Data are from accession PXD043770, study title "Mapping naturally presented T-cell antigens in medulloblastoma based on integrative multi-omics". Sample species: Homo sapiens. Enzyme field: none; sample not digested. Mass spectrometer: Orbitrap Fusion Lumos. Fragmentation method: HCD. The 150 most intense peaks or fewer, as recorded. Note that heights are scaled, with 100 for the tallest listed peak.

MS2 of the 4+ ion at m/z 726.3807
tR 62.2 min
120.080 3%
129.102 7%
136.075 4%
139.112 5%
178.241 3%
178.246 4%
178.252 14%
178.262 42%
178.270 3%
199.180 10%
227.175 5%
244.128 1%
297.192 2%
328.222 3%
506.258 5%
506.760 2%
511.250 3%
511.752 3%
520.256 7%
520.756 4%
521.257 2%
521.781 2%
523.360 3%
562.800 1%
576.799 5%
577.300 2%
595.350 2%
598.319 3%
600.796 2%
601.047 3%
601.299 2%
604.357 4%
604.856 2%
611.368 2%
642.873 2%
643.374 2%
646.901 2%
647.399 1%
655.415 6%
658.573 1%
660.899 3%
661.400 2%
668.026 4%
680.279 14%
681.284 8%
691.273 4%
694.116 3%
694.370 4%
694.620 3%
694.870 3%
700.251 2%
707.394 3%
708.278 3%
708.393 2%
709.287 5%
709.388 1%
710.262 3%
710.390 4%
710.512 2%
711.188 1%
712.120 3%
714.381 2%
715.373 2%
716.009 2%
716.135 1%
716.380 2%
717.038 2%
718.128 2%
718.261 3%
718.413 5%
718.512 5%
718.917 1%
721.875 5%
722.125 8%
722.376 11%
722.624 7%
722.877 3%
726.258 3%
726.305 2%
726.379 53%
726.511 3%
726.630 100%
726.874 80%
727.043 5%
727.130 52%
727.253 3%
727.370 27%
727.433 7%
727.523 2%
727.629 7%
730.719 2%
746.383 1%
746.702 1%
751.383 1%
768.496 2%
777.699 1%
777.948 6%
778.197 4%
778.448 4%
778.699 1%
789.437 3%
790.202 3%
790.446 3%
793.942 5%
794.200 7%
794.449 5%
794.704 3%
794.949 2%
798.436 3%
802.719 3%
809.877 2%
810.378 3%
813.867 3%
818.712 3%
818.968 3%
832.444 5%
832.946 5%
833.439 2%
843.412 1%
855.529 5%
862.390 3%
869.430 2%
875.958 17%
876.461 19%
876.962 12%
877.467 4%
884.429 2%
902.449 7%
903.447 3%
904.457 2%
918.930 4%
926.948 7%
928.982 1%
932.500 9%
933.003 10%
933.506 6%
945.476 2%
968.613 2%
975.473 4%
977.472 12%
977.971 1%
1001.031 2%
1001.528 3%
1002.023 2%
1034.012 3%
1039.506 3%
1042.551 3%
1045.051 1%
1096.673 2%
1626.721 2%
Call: RPGFQQTSHLSSYEIITPWRLTRE 90%
Modified residues: none | Precursor mass error: +1.8 ppm | Intensity explained: 53% | Bonds covered: 6 of 23 | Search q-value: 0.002 | Protein match: Disintegrin and metalloproteinase domain-containing protein 9 (ADAM9, Q13443) | Protein's organism: Homo sapiens | Residues whose order the peaks leave open: R1-S8, S12-Y13, I15-E24
Annotated peaks: [(642.873, "y10++"), (707.394, "y11++ +E"), (832.444, "y13++ +SY"), (875.958, "y14++ +S"), (932.500, "y15++ +L"), (1001.031, "y16++ +H"), (902.449, "b8"), (1039.506, "b9 +H"), (520.256, "b9++"), (576.799, "b10++ +L"), (809.877, "b14++"), (884.429, "b8-H2O"), (511.250, "b9-H2O++"), (721.875, "prec-H2O++++"), (722.125, "prec-NH3++++"), (726.379, "prec++++"), (328.222, "internal-IIT"), (120.080, "F immonium"), (136.075, "Y immonium"), (511.752, "b9-H2O++ 13C"), (520.756, "b9++ 13C"), (521.257, "b9++ 13C2"), (577.300, "b10++ 13C"), (643.374, "y10++ 13C"), (722.376, "prec-NH3++++ 13C"), (722.624, "prec-NH3++++ 13C2"), (722.877, "prec-NH3++++ 13C3"), (726.630, "prec++++ 13C"), (726.874, "prec++++ 13C2"), (727.130, "prec++++ 13C3"), (810.378, "b14++ 13C"), (832.946, "y13++ 13C"), (876.461, "y14++ 13C"), (876.962, "y14++ 13C2"), (877.467, "y14++ 13C3"), (903.447, "b8 13C"), (904.457, "b8 13C2"), (933.003, "y15++ 13C"), (933.506, "y15++ 13C2"), (1001.528, "y16++ 13C"), (1002.023, "y16++ 13C2")]